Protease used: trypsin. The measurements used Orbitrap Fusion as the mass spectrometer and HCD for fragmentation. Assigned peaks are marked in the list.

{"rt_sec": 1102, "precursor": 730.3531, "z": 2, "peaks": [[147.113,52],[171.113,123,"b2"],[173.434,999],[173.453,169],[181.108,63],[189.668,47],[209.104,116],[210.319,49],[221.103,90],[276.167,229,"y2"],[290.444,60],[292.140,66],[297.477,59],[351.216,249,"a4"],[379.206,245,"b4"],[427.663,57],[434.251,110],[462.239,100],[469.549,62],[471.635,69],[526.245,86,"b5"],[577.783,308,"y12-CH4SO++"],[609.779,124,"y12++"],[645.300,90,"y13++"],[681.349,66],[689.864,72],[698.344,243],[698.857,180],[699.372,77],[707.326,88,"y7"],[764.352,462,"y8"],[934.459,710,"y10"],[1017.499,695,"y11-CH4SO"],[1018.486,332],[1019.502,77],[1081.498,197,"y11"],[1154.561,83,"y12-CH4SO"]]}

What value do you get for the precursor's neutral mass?
Take the m/z, subtract 1.00728, multiply what remains by 2, and you get 1458.692 Da.

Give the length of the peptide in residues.
Length: 15 residues.

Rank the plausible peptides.
1. GLAHM(ox)GIGSASGETR 99%

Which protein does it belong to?
Cell division protein FtsZ (ftsZ, Q182X9), residues 223 to 237.

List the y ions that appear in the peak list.
y2, y7, y8, y10, y11, y12 and y13.

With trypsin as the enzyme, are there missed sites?
Zero missed sites.